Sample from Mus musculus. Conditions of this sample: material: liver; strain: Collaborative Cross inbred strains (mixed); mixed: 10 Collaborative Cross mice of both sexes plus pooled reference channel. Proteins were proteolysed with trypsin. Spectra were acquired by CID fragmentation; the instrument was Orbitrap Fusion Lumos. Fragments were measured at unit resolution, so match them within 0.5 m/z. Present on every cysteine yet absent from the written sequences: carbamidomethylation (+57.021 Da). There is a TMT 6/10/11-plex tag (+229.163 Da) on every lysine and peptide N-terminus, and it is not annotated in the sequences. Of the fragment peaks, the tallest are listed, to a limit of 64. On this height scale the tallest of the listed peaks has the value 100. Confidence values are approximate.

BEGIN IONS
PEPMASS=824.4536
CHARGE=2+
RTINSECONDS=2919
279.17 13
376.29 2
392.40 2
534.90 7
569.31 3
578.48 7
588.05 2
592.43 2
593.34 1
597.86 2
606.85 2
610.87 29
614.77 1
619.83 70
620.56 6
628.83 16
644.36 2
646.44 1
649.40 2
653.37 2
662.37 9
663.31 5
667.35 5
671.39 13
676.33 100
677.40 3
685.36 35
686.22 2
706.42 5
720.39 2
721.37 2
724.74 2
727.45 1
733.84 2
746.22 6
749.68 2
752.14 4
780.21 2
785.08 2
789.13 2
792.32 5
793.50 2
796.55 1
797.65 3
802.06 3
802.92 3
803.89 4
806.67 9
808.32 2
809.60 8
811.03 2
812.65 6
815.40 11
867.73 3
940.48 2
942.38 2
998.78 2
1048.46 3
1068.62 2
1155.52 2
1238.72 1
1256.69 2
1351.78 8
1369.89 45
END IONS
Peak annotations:
| m/z | ion |
|---|---|
| 279.17 | y2 |
| 942.38 | y8 |
| 653.37 | y11^2+ |
| 706.42 | b4 |
| 1256.69 | b9 |
| 628.83 | b9^2+ |
| 1369.89 | b10 |
| 685.36 | b10^2+ |
| 644.36 | y11-H2O^2+ |
| 619.83 | b9-H2O^2+ |
| 1351.78 | b10-H2O |
| 815.40 | precursor-H2O^2+ |
Best hit: IHLISM(+15.99)QSTIPY 0.99
Mods: oxidation on M6
Elemental formula: C72[13C]4H123N16[15N]O21S
Precursor mass error: +1.3 ppm
Matched intensity: 42%
Bond coverage: 4 of 11
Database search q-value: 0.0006
Protein's organism: Mus musculus
Order not shown by the fragments: H2-I4, S5-T9, P11-Y12